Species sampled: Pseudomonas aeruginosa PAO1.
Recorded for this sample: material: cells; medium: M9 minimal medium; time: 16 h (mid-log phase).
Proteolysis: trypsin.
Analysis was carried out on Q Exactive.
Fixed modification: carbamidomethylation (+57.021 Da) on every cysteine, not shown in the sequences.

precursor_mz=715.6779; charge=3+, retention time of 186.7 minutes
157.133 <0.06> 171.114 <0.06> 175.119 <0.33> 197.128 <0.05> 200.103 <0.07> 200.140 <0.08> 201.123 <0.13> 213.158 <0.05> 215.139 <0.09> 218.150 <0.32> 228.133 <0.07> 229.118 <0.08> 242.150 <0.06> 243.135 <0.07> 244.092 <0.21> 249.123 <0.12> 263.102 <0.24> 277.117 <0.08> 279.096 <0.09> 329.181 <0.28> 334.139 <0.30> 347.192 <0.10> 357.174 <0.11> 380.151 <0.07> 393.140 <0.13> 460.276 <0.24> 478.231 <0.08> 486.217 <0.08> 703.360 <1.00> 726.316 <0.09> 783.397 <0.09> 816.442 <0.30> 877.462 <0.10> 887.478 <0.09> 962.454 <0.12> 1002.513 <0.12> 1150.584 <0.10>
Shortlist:
* YDNLGYQAAFDAIGADLEAK | very high
Theoretical neutral mass: 2144.0062 Da
Precursor mass error: +2.6 ppm
Measured neutral mass: 2144.012 Da
Fragment annotation:
218.15  y2
347.19  y3
460.28  y4
703.36  y7
816.44  y8
887.48  y9
1002.51  y10
279.10  b2
393.14  b3
726.32  b6
200.14  y2-H2O
201.12  y2-NH3
329.18  y3-H2O
171.11  internal-LG
200.10  internal-QA
215.14  internal-LE-CO
228.13  internal-NL
229.12  internal-DL
242.15  internal-AIG
243.14  internal-LE
244.09  internal-GAD
263.10  internal-FD
334.14  internal-AFD
357.17  internal-DAIG